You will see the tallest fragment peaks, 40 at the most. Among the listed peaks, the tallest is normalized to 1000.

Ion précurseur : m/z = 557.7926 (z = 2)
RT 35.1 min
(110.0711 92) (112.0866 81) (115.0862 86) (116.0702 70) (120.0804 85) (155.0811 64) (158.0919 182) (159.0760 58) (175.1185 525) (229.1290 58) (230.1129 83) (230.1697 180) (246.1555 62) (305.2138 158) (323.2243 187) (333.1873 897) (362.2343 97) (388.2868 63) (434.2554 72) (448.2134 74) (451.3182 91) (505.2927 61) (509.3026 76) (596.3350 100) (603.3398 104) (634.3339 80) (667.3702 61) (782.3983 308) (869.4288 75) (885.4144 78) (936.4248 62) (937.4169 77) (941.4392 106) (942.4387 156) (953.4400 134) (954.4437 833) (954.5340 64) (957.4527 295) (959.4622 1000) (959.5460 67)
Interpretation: [TMTpro]-GFSAN[Deamidated]SAR (confidence 0.99)
Modifications: a TMTpro tag on the N-terminus and deamidation on N5 | Formula: C41[13C]7H76N12[15N]2O16 | Error: -2.9 ppm | Cleavages seen: 7 of 7
Ions assigned: y1 at 175.1185, y2 at 246.1555, y3 at 333.1873, y4 at 448.2134, b1 at 362.2343, b2 at 509.3026, b3 at 596.3350, b4 at 667.3702, b5 at 782.3983, b6 at 869.4288, y1-NH3 at 158.0919, y2-NH3 at 229.1290, imm R-NH3 at 112.0866, imm F at 120.0804, tag ion at 305.2138

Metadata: Sample: Homo sapiens. Protein cleavage by trypsin. Spectra were recorded on Orbitrap Exploris 480 using HCD fragmentation.